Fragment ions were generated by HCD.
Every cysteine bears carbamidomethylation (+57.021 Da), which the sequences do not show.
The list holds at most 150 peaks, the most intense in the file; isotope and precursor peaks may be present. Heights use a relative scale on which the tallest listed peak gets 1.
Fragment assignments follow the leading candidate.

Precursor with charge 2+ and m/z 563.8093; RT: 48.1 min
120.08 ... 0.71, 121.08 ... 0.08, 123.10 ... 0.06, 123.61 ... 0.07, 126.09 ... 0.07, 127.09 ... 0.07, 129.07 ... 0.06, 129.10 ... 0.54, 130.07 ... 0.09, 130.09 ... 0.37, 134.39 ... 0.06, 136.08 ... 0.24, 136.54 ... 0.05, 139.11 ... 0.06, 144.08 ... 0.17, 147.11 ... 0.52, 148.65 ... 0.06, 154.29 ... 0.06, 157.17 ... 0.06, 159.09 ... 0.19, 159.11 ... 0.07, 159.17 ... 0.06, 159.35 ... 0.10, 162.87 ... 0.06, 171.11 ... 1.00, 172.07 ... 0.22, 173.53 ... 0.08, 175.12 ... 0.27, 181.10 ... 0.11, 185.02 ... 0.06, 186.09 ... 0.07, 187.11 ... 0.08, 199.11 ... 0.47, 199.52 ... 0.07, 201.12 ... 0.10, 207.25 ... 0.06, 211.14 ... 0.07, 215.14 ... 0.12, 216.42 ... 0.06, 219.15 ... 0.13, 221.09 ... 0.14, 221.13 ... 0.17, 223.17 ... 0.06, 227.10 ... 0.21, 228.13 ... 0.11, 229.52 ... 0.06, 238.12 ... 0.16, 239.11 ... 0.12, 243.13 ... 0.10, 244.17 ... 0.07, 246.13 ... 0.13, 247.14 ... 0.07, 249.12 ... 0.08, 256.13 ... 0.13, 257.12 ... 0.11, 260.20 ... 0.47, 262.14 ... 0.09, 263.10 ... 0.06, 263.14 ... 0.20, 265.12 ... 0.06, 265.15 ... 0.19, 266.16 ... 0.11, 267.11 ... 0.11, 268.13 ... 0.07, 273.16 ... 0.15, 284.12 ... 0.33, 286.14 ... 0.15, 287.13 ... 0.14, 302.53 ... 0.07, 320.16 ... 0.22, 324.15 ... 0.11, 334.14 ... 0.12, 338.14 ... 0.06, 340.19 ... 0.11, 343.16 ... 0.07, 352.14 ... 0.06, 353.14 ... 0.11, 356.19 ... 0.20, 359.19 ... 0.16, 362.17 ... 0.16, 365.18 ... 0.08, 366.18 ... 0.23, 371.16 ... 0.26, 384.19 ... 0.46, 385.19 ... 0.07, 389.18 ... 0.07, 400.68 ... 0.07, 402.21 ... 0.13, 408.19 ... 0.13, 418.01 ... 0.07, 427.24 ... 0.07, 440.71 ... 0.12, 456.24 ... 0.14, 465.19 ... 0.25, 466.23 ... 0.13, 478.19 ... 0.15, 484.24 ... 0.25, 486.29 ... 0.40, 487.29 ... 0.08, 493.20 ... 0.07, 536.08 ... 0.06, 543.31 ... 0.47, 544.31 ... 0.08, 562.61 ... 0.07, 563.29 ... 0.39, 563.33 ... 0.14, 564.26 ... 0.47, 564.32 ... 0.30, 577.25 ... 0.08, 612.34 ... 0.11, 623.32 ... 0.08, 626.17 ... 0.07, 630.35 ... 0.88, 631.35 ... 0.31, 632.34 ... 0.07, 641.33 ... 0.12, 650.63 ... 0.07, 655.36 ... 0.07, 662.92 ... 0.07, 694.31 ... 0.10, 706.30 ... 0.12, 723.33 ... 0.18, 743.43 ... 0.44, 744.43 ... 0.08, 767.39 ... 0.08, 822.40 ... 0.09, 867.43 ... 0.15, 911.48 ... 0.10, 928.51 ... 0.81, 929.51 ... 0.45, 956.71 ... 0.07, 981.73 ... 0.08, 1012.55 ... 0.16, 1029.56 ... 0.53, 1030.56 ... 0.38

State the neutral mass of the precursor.
Mass (neutral) 1125.604 Da, computed as (m/z − 1.00728) × 2.

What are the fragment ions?
y1 at 147.11, y2 at 260.20, y4 at 486.29, y5 at 543.31, y6 at 630.35, y7 at 743.43, y9 at 928.51, y10 at 1029.56, b2 at 199.11, b3 at 256.13, b4 at 384.19, b7 at 641.33, b9 at 867.43, y1-H2O at 129.10, y1-NH3 at 130.09, y6-H2O at 612.34, y8-H2O^2 at 427.24, y9-NH3 at 911.48, y9-NH3^2 at 456.24, b2-H2O at 181.10, b3-H2O at 238.12, b4-H2O at 366.18, b7-H2O at 623.32, a2 at 171.11, a3 at 228.13, a4 at 356.19, int GQ at 186.09, int IS at 201.12, int EI-CO at 215.14, int PE at 227.10, int EI at 243.13, int GPE at 284.12, int TGQ at 287.13, int PEI at 340.19, int SGPE at 371.16, b4 isotope at 385.19, y4 isotope at 487.29, y5 isotope at 544.31, y6 isotope at 631.35, y7 isotope at 744.43, y9 isotope at 929.51, y10 isotope at 1030.56

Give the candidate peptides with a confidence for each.
PTGQISGPEIK 0.99

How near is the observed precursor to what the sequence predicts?
The m/z calculates to 563.8088, so the error is +0.9 ppm.

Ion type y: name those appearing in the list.
y1, y2, y4, y5, y6, y7, y9 and y10.